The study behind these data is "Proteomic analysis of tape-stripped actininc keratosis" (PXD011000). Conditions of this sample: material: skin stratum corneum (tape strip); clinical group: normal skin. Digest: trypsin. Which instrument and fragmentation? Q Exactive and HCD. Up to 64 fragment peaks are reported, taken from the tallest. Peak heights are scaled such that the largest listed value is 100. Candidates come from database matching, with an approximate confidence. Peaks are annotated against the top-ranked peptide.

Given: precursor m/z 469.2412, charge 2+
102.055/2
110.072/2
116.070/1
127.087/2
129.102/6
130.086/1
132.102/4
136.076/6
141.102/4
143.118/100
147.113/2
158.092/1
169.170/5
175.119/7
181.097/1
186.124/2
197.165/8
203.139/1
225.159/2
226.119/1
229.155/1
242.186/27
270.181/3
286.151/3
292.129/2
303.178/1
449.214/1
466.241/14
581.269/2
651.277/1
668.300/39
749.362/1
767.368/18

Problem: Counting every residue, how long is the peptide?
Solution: Residues: 7.

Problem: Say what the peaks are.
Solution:
136.08	imm Y
143.12	a1
158.09	y1-NH3
175.12	y1
242.19	a2
270.18	b2
286.15	y2-NH3
292.13	YQ internal
303.18	y2
449.21	y3-NH3
466.24	y3
581.27	y4
651.28	y5-NH3
668.30	y5
749.36	y6-H2O
767.37	y6

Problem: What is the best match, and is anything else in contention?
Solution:
1) (+57.02)-IVSDYQR (0.90)

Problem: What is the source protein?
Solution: Carboxypeptidase A4 (CPA4, Q9UI42), residues 198 to 204.

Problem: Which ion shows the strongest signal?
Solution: At m/z 143.118 the ion is a1, which denotes the first residue (I), charge 1+, minus CO.